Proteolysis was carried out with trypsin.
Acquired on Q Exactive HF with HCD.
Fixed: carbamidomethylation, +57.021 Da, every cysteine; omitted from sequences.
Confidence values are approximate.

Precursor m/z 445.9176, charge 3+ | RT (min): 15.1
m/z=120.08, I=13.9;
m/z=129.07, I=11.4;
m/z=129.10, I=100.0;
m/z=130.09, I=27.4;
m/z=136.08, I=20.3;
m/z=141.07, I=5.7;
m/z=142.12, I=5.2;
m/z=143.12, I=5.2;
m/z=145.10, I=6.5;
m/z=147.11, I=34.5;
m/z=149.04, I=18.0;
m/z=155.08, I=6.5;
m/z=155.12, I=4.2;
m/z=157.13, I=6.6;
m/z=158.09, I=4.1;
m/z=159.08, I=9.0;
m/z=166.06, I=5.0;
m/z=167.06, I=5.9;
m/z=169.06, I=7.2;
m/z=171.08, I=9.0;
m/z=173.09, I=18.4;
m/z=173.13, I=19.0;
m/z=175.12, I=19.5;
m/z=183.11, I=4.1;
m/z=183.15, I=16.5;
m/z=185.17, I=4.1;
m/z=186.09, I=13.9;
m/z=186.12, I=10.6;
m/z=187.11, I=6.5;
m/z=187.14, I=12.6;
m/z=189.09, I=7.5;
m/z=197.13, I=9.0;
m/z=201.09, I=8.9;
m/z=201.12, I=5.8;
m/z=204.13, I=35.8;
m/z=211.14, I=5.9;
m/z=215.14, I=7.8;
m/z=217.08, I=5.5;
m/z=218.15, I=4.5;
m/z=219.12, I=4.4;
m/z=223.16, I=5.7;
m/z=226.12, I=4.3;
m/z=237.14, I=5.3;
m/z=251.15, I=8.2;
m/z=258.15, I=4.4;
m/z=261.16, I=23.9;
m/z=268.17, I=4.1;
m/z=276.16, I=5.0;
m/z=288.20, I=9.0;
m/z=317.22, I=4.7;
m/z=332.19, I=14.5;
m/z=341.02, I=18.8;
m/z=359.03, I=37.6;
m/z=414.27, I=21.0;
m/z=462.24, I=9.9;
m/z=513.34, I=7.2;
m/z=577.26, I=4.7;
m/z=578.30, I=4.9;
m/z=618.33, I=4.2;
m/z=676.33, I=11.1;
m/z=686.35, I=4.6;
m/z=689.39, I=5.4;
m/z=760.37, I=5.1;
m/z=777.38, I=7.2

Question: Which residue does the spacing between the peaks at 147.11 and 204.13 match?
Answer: The residue matching the gap of 57.02 is glycine (G), residue mass 57.02.

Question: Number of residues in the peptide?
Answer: Residue count: 13.

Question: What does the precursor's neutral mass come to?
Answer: Subtract 1.00728 from the m/z and multiply the result by 3: 1334.731 Da.

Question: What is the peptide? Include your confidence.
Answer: TDKAGNVHVPIGK, confident

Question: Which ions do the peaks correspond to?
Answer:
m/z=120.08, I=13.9 ?;
m/z=129.07, I=11.4 ?;
m/z=129.10, I=100.0 y(1)-H2O;
m/z=130.09, I=27.4 y(1)-NH3;
m/z=136.08, I=20.3 ?;
m/z=141.07, I=5.7 ?;
m/z=142.12, I=5.2 ?;
m/z=143.12, I=5.2 ?;
m/z=145.10, I=6.5 ?;
m/z=147.11, I=34.5 y(1);
m/z=149.04, I=18.0 ?;
m/z=155.08, I=6.5 ?;
m/z=155.12, I=4.2 ?;
m/z=157.13, I=6.6 ?;
m/z=158.09, I=4.1 ?;
m/z=159.08, I=9.0 ?;
m/z=166.06, I=5.0 ?;
m/z=167.06, I=5.9 ?;
m/z=169.06, I=7.2 ?;
m/z=171.08, I=9.0 ?;
m/z=173.09, I=18.4 b(3)++;
m/z=173.13, I=19.0 ?;
m/z=175.12, I=19.5 ?;
m/z=183.11, I=4.1 ?;
m/z=183.15, I=16.5 ?;
m/z=185.17, I=4.1 ?;
m/z=186.09, I=13.9 ?;
m/z=186.12, I=10.6 y(2)-H2O;
m/z=187.11, I=6.5 y(2)-NH3;
m/z=187.14, I=12.6 ?;
m/z=189.09, I=7.5 a(2);
m/z=197.13, I=9.0 ?;
m/z=201.09, I=8.9 ?;
m/z=201.12, I=5.8 ?;
m/z=204.13, I=35.8 y(2);
m/z=211.14, I=5.9 ?;
m/z=215.14, I=7.8 ?;
m/z=217.08, I=5.5 b(2);
m/z=218.15, I=4.5 ?;
m/z=219.12, I=4.4 ?;
m/z=223.16, I=5.7 ?;
m/z=226.12, I=4.3 ?;
m/z=237.14, I=5.3 ?;
m/z=251.15, I=8.2 ?;
m/z=258.15, I=4.4 ?;
m/z=261.16, I=23.9 ?;
m/z=268.17, I=4.1 int PIG;
m/z=276.16, I=5.0 ?;
m/z=288.20, I=9.0 ?;
m/z=317.22, I=4.7 y(3);
m/z=332.19, I=14.5 ?;
m/z=341.02, I=18.8 ?;
m/z=359.03, I=37.6 ?;
m/z=414.27, I=21.0 y(4);
m/z=462.24, I=9.9 ?;
m/z=513.34, I=7.2 y(5);
m/z=577.26, I=4.7 ?;
m/z=578.30, I=4.9 ?;
m/z=618.33, I=4.2 ?;
m/z=676.33, I=11.1 ?;
m/z=686.35, I=4.6 b(7);
m/z=689.39, I=5.4 ?;
m/z=760.37, I=5.1 ?;
m/z=777.38, I=7.2 ?

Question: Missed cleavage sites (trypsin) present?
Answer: 1 missed, following K3.

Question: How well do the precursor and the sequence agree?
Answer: Expected m/z 445.9175; deviation +0.2 ppm.

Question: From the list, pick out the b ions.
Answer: b2, b3 and b7.

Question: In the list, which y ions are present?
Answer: y1, y2, y3, y4 and y5.